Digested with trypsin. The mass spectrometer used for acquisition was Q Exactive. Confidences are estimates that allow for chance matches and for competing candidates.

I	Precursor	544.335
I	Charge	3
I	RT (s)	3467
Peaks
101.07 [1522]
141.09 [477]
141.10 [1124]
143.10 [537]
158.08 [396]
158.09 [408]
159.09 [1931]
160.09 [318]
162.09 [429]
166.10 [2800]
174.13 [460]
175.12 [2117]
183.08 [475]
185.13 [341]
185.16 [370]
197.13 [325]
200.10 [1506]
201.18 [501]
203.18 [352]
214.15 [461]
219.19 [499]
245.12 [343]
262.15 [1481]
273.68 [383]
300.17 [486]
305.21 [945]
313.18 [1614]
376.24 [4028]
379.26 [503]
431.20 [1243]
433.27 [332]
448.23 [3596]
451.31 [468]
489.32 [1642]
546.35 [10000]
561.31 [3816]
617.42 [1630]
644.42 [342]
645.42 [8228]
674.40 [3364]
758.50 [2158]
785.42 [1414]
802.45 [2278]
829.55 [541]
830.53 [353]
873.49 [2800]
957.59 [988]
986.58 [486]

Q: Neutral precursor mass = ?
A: 1629.983 Da; that is (m/z − 1.00728) times 3.

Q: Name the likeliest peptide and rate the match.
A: (+304.21)-ALGVLAQLIWSR (prob. 0.99)

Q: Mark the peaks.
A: 101.07 -> immonium Q; 158.09 -> y1-NH3; 159.09 -> immonium W; 175.12 -> y1; 185.13 -> internal LA; 200.10 -> internal AQ; 245.12 -> y2-NH3; 262.15 -> y2; 300.17 -> internal IW; 313.18 -> internal LAQ; 376.24 -> b1; 431.20 -> y3-NH3; 448.23 -> y3; 489.32 -> b2; 546.35 -> b3; 561.31 -> y4; 645.42 -> b4; 674.40 -> y5; 758.50 -> b5; 785.42 -> y6-NH3; 802.45 -> y6; 829.55 -> b6; 873.49 -> y7; 957.59 -> b7; 986.58 -> y8

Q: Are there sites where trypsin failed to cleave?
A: None present.